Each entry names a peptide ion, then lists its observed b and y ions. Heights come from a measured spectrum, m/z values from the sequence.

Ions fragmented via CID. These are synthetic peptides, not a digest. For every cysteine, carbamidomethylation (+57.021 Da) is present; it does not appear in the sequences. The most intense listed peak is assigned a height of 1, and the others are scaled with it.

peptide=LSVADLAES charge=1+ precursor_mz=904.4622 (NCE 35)
300.192   0.054 "b3+"
371.229   0.065 "b4+"
419.214   0.022 "y4+"
486.256   0.141 "b5+"
534.241   0.043 "y5+"
599.340   0.337 "b6+"
605.278   0.087 "y6+"
670.377   0.587 "b7+"
704.346   0.098 "y7+"
791.378   0.011 "y8+"
799.420   1.000 "b8+"

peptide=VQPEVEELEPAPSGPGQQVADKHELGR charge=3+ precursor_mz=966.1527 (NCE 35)
739.421   0.019 "y6+"
838.429   0.113 "y16++"
873.948   0.019 "y17++"
922.474   0.849 "y18++"
924.467   0.057 "b8+"
925.485   0.038 "y8+"
986.995   0.151 "y19++"
1043.537   0.113 "y20++"
1053.510   0.113 "b9+"
1108.059   0.094 "y21++"
1172.580   0.170 "y22++"
1221.600   0.038 "b11+"
1335.162   1.000 "y25++"

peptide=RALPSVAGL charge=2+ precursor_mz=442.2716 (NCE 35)
132.102   0.100 "y1+"
189.123   0.490 "y2+"
228.146   0.020 "b2+"
260.160   0.330 "y3+"
312.695   0.040 "b6++"
341.230   0.310 "b3+"
348.214   0.290 "b7++"
359.229   0.040 "y4+"
376.724   0.870 "b8++"
525.314   0.080 "b5+"
543.314   0.270 "y6+"
624.383   0.650 "b6+"
656.398   0.030 "y7+"
695.420   1.000 "b7+"
752.441   0.720 "b8+"

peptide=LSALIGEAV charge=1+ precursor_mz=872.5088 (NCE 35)
272.160   0.030 "b3+"
385.245   0.150 "b4+"
488.271   0.160 "y5+"
498.329   0.300 "b5+"
555.350   0.110 "b6+"
601.356   0.090 "y6+"
672.393   0.070 "y7+"
684.393   0.550 "b7+"
755.430   1.000 "b8+"

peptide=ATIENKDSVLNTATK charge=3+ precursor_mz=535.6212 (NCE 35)
173.092   0.090 "b2+"
248.160   0.050 "y2+"
286.176   0.010 "b3+"
319.198   0.050 "y3+"
324.190   0.190 "y6++"
373.724   0.090 "y7++"
386.695   0.070 "b7++"
415.219   0.080 "b4+"
417.240   0.030 "y8++"
420.245   0.100 "y4+"
430.211   0.150 "b8++"
474.753   0.020 "y9++"
479.746   0.390 "b9++"
529.262   0.020 "b5+"
593.309   0.110 "b11++"
595.822   0.140 "y11++"
643.833   0.040 "b12++"
647.372   1.000 "y6+"
657.357   0.040 "b6+"
660.344   0.690 "y12++"
679.352   0.050 "b13++"
716.886   0.840 "y13++"
729.875   0.070 "b14++"
746.441   0.090 "y7+"
767.410   0.050 "y14++"
772.384   0.250 "b7+"
833.473   0.040 "y8+"
859.416   0.150 "b8+"
948.500   0.010 "y9+"
958.484   0.180 "b9+"

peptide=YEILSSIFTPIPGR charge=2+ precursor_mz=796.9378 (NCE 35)
293.113   0.087 "b2+"
329.193   0.489 "y3+"
406.197   0.087 "b3+"
442.277   0.033 "y4+"
450.769   0.011 "y8++"
519.281   0.087 "b4+"
537.801   0.022 "y10++"
539.330   0.783 "y5+"
594.343   0.033 "y11++"
606.313   0.054 "b5+"
640.378   0.620 "y6+"
650.885   0.065 "y12++"
693.345   0.152 "b6+"
715.406   0.022 "y13++"
787.446   1.000 "y7+"
806.429   0.054 "b7+"
900.530   0.174 "y8+"
953.498   0.120 "b8+"
987.562   0.174 "y9+"
1054.546   0.239 "b9+"
1074.594   0.196 "y10+"
1151.598   0.022 "b10+"
1187.678   0.065 "y11+"
1264.682   0.359 "b11+"
1300.762   0.043 "y12+"
1418.757   0.022 "b13+"

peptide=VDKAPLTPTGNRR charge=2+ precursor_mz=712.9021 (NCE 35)
343.198   0.010 "b3+"
414.235   0.020 "b4+"
506.288   0.070 "y9++"
541.807   0.040 "y10++"
605.854   1.000 "y11++"
663.368   0.010 "y12++"
700.385   0.020 "y6+"
1011.569   0.020 "y9+"
1250.685   0.020 "b12+"

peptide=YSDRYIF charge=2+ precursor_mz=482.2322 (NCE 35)
166.086   0.380 "y1+"
251.103   0.080 "b2+"
279.170   0.050 "y2+"
366.130   0.020 "b3+"
399.693   0.230 "b6++"
400.701   0.010 "y6++"
442.234   0.020 "y3+"
522.231   0.040 "b4+"
598.335   0.030 "y4+"
685.294   0.090 "b5+"
713.362   0.140 "y5+"
798.378   1.000 "b6+"
800.394   0.060 "y6+"

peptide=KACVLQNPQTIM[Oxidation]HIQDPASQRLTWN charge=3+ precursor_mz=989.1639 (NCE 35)
459.238   0.020 "b4+"
570.795   0.010 "b10++"
572.323   0.050 "b5+"
689.373   0.020 "y5+"
700.381   0.060 "b6+"
769.384   0.120 "b13++"
783.395   0.070 "y13++"
814.424   0.100 "b7+"
817.432   0.050 "y6+"
825.926   0.200 "b14++"
856.912   0.060 "y14++"
889.956   0.130 "b15++"
904.464   0.050 "y7+"
911.477   0.020 "b8+"
913.454   0.030 "y15++"
947.469   1.000 "b16++"
963.978   0.030 "y16++"
1031.514   0.040 "b18++"
1039.535   0.030 "b9+"
1072.553   0.790 "y9+"
1075.030   0.120 "b19++"
1076.534   0.200 "y18++"
1133.555   0.120 "y19++"
1139.059   0.030 "b20++"
1140.583   0.040 "b10+"
1187.580   0.100 "y10+"
1197.585   0.050 "y20++"
1217.110   0.020 "b21++"
1253.667   0.120 "b11+"
1273.652   0.030 "b22++"
1303.661   0.050 "y22++"
1315.639   0.130 "y11+"
1324.176   0.010 "b23++"
1383.676   0.060 "y23++"
1400.703   0.040 "b12+"
1419.195   0.040 "y24++"
1428.723   0.050 "y12+"
1565.782   0.020 "y13+"